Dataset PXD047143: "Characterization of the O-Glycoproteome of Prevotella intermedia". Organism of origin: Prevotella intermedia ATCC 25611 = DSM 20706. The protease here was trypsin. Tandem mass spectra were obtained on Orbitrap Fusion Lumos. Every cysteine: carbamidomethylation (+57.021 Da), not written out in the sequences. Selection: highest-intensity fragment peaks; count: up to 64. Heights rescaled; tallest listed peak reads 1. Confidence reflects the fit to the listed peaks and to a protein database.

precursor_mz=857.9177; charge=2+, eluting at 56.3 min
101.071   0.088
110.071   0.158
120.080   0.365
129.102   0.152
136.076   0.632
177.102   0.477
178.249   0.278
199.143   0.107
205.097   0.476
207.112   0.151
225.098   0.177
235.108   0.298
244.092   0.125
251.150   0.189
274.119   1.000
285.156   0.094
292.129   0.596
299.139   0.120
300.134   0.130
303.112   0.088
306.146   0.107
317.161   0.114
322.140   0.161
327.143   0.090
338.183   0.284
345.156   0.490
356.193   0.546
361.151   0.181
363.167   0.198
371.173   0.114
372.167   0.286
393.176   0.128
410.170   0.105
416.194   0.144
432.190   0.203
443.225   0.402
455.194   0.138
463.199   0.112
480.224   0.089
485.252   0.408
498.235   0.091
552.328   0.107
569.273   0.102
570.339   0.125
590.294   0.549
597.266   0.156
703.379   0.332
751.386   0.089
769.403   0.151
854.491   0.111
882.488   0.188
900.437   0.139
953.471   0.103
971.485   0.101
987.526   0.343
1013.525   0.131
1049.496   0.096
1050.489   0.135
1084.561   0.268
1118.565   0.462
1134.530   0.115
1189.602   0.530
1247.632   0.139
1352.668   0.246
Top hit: GFSAYAMGNIIFSHLS
Posterior probability: 99%
Chemical formula: C79H115N19O22S
Theoretical neutral mass: 1713.8185 Da
Bonds covered: 10 of 15
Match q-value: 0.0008
Termini: one end was not made by the enzyme
Order not fixed by the main ion series: G1-F2, G8-I10, H14-S16
Fragment ions: immonium H (110.071), immonium F (120.080), immonium Y (136.076), a2 (177.102), b2 (205.097), FS-28 internal (207.112), SH internal (225.098), FS internal (235.108), HL internal (251.150), b3-18 (274.119), GNI internal (285.156), b3 (292.129), MGN internal (303.112), FSA internal (306.146), SAY internal (322.140), y3-18 (338.183), b4-18 (345.156), y3 (356.193), b4 (363.167), FSH internal (372.167), SAYA internal (393.176), MGNI internal (416.194), y4 (443.225), IFSH internal (485.252), a6 (569.273), y5 (590.294), b6 (597.266), y6 (703.379), y9 (987.526), y10 (1118.565), y11 (1189.602), y12 (1352.668)